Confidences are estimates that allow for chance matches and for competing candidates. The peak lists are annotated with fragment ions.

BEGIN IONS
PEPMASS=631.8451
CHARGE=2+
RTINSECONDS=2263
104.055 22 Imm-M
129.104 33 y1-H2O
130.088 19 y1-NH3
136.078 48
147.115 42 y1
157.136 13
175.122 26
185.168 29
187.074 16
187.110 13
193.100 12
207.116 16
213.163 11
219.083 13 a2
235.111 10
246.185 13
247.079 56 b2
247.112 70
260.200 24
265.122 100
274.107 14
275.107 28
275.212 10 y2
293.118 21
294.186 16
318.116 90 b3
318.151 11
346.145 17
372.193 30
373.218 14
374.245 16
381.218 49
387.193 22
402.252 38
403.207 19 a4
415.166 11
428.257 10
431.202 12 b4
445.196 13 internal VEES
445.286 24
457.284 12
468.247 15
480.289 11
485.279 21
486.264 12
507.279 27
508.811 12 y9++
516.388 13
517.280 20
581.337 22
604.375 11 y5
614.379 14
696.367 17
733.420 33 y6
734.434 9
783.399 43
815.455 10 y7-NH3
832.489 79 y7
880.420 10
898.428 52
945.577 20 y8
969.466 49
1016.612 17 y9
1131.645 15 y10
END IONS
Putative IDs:
  MDAIVEESLKK 0.99
Theoretical neutral mass: 1261.6588 Da | Explained intensity: 33% | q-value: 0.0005 | From protein: Phosphate ABC transporter ATP-binding protein (pstB, A0A2R7ZY39) | Species: Carnobacterium divergens | Precursor neutral mass: 1261.676 Da | Stretches of unproven order: E7-L9
Likely co-fragmented peptide: EYADSDTVSFK (2+), giving 293.12 [b2], 294.19 [y2], 381.22 [y3], 480.29 [y4], 581.34 [y5], 696.37 [y6], 783.40 [y7], 898.43 [y8], 969.47 [y9]

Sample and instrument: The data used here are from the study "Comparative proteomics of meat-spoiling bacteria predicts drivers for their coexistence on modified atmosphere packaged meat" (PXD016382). Protease: trypsin. Peptides were fragmented with HCD and the spectra were recorded on Q Exactive HF-X.